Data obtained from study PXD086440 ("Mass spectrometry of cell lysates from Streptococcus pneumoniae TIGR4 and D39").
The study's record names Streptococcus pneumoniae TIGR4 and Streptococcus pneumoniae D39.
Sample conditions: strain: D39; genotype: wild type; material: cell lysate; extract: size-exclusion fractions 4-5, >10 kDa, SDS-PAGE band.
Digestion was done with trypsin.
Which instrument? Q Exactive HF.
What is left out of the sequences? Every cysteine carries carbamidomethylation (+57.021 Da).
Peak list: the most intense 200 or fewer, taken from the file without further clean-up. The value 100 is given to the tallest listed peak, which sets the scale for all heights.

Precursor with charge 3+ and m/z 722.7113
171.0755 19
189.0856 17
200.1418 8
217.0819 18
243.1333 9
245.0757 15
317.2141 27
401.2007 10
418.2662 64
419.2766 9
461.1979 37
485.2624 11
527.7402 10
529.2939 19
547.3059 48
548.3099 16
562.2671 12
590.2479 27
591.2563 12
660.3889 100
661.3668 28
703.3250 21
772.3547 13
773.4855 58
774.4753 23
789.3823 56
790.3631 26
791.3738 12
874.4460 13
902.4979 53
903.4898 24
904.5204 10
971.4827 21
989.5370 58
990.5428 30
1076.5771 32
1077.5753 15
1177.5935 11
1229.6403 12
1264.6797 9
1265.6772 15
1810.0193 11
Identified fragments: y3 317.2141, y4 418.2662, y5 547.3059, y6 660.3889, y7 773.4855, y9 989.5370, y10 1076.5771, y12 1264.6797, b2 200.1418, b7 789.3823, b11 1177.5935, y5-H2O 529.2939, b7-NH3 772.3547, b9-H2O 971.4827, internal ST-H2O 171.0755, internal ST 189.0856, internal SE 217.0819, internal EL 243.1333, internal DE 245.0757, internal LETG 401.2007, internal EILE 485.2624, internal PTFDE 590.2479, internal PTFDEL 703.3250, y5 isotope 548.3099, internal PTFDE isotope 591.2563, y9 isotope 990.5428, y10 isotope 1077.5753, y12 isotope 1265.6772
Putative peptide: KAPTFDELSTSSEILETGIK [99%]
Chemical formula: C95H156N22O35; Calculated monoisotopic mass: 2165.1103 Da; Error: +0.8 ppm; Bond coverage: 10 of 19; Organism: Streptococcus pneumoniae